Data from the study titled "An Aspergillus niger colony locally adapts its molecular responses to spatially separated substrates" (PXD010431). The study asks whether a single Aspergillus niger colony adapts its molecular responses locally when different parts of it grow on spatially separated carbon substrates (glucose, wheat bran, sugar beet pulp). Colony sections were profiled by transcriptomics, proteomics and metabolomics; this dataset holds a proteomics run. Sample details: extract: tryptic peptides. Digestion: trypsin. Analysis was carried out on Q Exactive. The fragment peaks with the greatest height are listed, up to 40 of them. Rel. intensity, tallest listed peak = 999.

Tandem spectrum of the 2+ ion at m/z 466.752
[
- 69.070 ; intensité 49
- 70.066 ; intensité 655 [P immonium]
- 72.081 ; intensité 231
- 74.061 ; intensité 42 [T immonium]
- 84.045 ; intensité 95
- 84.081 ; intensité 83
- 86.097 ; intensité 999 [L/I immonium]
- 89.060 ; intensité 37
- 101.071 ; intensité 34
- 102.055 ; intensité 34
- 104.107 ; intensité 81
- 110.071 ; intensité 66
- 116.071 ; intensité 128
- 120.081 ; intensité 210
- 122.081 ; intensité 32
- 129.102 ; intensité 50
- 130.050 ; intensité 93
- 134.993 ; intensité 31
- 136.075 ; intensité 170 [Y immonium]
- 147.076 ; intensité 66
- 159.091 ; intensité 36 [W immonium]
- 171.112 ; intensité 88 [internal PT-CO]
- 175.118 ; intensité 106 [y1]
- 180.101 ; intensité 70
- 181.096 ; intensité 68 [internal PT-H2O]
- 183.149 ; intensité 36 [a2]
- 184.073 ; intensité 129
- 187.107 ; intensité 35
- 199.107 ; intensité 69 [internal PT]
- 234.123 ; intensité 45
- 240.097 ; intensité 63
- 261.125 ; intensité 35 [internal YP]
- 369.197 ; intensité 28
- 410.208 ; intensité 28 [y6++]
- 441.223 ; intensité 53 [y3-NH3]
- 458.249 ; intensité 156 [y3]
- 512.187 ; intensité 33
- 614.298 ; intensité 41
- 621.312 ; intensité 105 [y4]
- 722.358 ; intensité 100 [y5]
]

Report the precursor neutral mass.
The m/z less the proton mass (1.00728), all multiplied by 2, is 931.489 Da.

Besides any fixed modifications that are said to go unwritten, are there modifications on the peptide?
Nope.

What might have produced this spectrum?
IPTYPWR [0.98]

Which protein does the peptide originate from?
Extracellular exo-inulinase inuE (inuE, Q76HP6), residues 341 to 347 (other genes whose proteins hold it: 2).